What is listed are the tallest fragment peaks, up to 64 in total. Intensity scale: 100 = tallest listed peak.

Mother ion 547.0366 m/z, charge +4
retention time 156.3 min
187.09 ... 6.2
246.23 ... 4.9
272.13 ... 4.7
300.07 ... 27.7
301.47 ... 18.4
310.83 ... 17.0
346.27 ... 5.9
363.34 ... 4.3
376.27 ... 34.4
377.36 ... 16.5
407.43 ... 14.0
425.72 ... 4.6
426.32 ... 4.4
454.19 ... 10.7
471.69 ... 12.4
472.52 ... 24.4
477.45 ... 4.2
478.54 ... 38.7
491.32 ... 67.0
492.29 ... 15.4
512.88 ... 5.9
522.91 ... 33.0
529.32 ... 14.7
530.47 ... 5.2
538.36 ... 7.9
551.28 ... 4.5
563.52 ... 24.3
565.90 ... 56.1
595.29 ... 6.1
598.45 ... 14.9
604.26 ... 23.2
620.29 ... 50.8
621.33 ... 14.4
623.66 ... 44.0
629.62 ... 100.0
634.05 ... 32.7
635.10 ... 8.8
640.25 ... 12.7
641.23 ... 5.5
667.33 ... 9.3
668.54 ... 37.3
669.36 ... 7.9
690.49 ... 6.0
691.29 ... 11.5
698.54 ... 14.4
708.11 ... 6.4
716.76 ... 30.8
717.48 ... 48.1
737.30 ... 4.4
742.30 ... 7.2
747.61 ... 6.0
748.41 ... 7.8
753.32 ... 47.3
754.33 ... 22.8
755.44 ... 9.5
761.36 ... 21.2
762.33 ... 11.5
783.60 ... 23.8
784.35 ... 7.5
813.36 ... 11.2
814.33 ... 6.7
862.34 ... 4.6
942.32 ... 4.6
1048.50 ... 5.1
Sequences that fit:
1. DAIPENLPPLTADFAEDK(+229.16) (high, 99%)
Mass error: +0.9 ppm | Explained intensity: 40% | Bonds covered: 11 of 17 | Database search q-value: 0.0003 | Stretches of unproven order: D1-A2, P4-N6, P9-L10, A12-F14
Assigned peaks:
187.09 ... 6.2 b2
246.23 ... 4.9 y2^2
272.13 ... 4.7 a3
300.07 ... 27.7 b3
301.47 ... 18.4 none
310.83 ... 17.0 y3^2
346.27 ... 5.9 y4^2
363.34 ... 4.3 none
376.27 ... 34.4 y1
377.36 ... 16.5 none
407.43 ... 14.0 none
425.72 ... 4.6 none
426.32 ... 4.4 none
454.19 ... 10.7 none
471.69 ... 12.4 none
472.52 ... 24.4 none
477.45 ... 4.2 none
478.54 ... 38.7 none
491.32 ... 67.0 y2
492.29 ... 15.4 y2 M+1
512.88 ... 5.9 y7^2
522.91 ... 33.0 none
529.32 ... 14.7 none
530.47 ... 5.2 none
538.36 ... 7.9 none
551.28 ... 4.5 none
563.52 ... 24.3 y8^2
565.90 ... 56.1 none
595.29 ... 6.1 none
598.45 ... 14.9 none
604.26 ... 23.2 none
620.29 ... 50.8 y3
621.33 ... 14.4 y3 M+1
623.66 ... 44.0 none
629.62 ... 100.0 none
634.05 ... 32.7 none
635.10 ... 8.8 none
640.25 ... 12.7 b6
641.23 ... 5.5 b6 M+1
667.33 ... 9.3 none
668.54 ... 37.3 y10^2
669.36 ... 7.9 none
690.49 ... 6.0 none
691.29 ... 11.5 y4
698.54 ... 14.4 none
708.11 ... 6.4 none
716.76 ... 30.8 y11^2
717.48 ... 48.1 none
737.30 ... 4.4 none
742.30 ... 7.2 none
747.61 ... 6.0 none
748.41 ... 7.8 none
753.32 ... 47.3 b7
754.33 ... 22.8 b7 M+1
755.44 ... 9.5 none
761.36 ... 21.2 none
762.33 ... 11.5 none
783.60 ... 23.8 b15^2
784.35 ... 7.5 none
813.36 ... 11.2 none
814.33 ... 6.7 none
862.34 ... 4.6 none
942.32 ... 4.6 none
1048.50 ... 5.1 none

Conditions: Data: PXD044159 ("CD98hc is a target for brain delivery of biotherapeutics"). The sample comes from Homo sapiens. Digestion was done with trypsin. Peptides were fragmented with CID and the spectra were recorded on Orbitrap Fusion. Fragment m/z values are accurate only to about 0.5.